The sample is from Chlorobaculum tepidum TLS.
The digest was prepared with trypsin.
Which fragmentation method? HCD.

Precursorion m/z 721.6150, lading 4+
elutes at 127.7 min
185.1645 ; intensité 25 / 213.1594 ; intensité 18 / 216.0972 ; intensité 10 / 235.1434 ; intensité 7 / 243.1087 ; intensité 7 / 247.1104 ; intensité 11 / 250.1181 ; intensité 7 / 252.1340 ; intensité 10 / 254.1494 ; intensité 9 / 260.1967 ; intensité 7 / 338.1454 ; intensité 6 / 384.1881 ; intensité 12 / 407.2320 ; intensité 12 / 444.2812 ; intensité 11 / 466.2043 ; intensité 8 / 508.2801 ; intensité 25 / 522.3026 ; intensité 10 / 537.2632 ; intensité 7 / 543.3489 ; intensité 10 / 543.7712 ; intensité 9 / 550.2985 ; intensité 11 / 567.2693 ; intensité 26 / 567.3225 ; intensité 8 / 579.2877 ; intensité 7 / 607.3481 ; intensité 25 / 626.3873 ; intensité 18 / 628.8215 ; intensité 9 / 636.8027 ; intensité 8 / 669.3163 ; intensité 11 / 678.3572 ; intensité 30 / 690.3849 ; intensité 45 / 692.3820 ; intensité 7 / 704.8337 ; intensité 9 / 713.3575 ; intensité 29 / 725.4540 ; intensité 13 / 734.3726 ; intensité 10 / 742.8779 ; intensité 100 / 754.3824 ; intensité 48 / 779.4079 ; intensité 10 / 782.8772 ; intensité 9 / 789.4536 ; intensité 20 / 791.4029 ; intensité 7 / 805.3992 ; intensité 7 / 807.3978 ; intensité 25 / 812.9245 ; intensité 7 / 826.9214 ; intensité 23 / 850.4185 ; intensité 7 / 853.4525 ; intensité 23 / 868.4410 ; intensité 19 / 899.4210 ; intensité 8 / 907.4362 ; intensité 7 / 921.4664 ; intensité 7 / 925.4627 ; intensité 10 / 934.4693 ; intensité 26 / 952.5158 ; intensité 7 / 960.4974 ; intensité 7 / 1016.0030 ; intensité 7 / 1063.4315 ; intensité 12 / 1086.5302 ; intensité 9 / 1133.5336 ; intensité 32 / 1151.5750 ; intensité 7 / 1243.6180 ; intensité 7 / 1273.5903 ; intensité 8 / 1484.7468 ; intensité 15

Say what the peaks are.
ion	m/z
a(2)	185.1645
b(2)	213.1594
int TN	216.0972
int VM[Oxidation]	247.1104
y(2)	260.1967
int AEH	338.1454
int PATN	384.1881
y(3)	407.2320
y(4)-64	444.2812
int AEHQ	466.2043
y(4)	508.2801
a(5)	522.3026
y(5)-64	543.3489
b(10)^2	543.7712
b(5)	550.2985
int PSSHLG	579.2877
y(5)	607.3481
b(12)^2	628.8215
b(6)	678.3572
y(6)-64	690.3849
b(14)^2	742.8779
y(6)	754.3824
y(7)-64	789.4536
b(15)^2	791.4029
y(14)-18^2	805.3992
b(16)^2	826.9214
y(7)	853.4525
b(17)-18^2	868.4410
b(18)-18^2	925.4627
b(18)^2	934.4693
y(8)-64	952.5158
b(19)^2	1016.0030
b(10)	1086.5302
b(14)	1484.7468

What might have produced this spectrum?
{"VIAEHQPSSHLGLDPATNYVM[Oxidation]VTM[Oxidation]LK": "near certain"}

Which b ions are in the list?
b2, b5, b6, b10, b12, b14, b15, b16, b18 and b19.

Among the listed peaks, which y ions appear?
y2, y3, y4, y5, y6 and y7.

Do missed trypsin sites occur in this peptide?
No.

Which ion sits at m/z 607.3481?
The signal at m/z 607.3481 corresponds to y(5), namely the last 5 residues (VTMLK), charge 1+.